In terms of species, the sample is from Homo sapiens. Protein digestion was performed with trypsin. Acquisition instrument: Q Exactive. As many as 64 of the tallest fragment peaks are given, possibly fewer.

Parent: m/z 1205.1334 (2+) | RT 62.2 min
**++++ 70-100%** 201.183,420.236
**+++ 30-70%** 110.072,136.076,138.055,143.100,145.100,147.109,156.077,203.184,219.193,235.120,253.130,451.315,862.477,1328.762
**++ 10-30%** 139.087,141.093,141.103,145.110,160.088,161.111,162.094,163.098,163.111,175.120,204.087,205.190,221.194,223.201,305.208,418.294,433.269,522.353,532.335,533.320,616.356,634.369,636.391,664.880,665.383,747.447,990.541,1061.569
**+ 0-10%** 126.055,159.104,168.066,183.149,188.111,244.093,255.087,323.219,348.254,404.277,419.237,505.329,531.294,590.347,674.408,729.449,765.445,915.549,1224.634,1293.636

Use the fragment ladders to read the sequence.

The precursor at m/z 1205.1334, charge 2+, has a neutral mass of 2408.252 Da.

The y-ion series, read from the C-terminus, with a start of 19.018 (water plus a proton):
y1 451.315: +432.297 = K(+304.21)
y2 522.353: +71.038 = A
y3 636.391: +114.038 = N
y4 765.445: +129.054 = E
From the last y ion to the whole peptide (MH+): 1643.81 = an unread stretch

b-ion ladder, read starting at the N-terminus, from a single proton (1.007):
b1 420.236: +419.229 = D with the terminal +304.21
b2 533.320: +113.084 = L/I
b3 634.369: +101.049 = T
b4 747.447: +113.078 = L/I
b5 862.477: +115.030 = D
b6 990.541: +128.064 = Q
b7 1061.569: +71.028 = A
b8 1224.634: +163.065 = Y

The complement of y 765.445 lies 420.19 from b 1224.634: an unread stretch

These steps get as far as (itraq8)-DLTLDQAY[420.19 Da]ENAK(itraq8), leaving the gaps open. L is written for L/I.

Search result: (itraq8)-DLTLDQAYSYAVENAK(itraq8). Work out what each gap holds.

The gap of 420.19 is SYAV, calculated 420.201.
The peptide's calculated mass is 2408.268 Da.

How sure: almost certain
Peak labels: y(1) (451.315), y(2) (522.353), y(3) (636.391), y(4) (765.445), b(1) (420.236), b(2) (533.320), b(3) (634.369), b(4) (747.447), b(5) (862.477), b(6) (990.541), b(7) (1061.569), b(8) (1224.634), b(3)-H2O (616.356), b(4)-H2O (729.449), a(2) (505.329), imm(Y) (136.076), tag ion (305.208)